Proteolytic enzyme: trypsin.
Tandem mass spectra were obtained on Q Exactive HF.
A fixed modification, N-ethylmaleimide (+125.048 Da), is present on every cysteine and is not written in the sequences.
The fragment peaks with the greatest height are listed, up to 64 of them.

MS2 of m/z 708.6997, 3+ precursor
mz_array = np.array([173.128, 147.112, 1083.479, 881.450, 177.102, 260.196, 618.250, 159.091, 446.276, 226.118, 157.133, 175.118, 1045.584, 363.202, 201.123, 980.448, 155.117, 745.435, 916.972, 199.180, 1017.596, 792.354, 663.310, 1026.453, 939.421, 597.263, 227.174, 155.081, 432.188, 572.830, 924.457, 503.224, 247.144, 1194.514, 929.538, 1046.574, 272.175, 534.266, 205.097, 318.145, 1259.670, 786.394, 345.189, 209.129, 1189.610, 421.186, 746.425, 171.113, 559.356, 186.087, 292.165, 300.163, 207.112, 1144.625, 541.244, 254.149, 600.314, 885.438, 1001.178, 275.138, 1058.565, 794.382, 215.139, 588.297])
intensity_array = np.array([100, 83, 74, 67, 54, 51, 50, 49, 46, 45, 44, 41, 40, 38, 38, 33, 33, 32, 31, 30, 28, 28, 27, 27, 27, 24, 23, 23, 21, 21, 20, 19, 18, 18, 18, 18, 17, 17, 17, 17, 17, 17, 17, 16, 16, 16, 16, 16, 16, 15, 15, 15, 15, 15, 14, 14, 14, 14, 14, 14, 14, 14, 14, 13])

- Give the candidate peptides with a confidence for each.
  KYAPGYNADVGDKWIWLK (prob. 0.99)

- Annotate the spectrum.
  - 147.112: y_1
- 159.091: immonium W
- 226.118: int(APG)
- 260.196: y_2
- 275.138: b_2-NH3
- 292.165: b_2
- 318.145: int(PGY)
- 345.189: b_3-H2O
- 363.202: b_3
- 432.188: int(PGYN)
- 446.276: y_3
- 503.224: int(PGYNA)
- 559.356: y_4
- 572.830: y_9^2
- 618.250: int(PGYNAD)
- 663.310: b_6-NH3
- 745.435: y_5
- 794.382: b_7
- 881.450: y_15^2
- 916.972: y_16^2
- 980.448: b_9
- 1045.584: y_8
- 1259.670: y_10

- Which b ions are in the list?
  b2, b3, b7 and b9.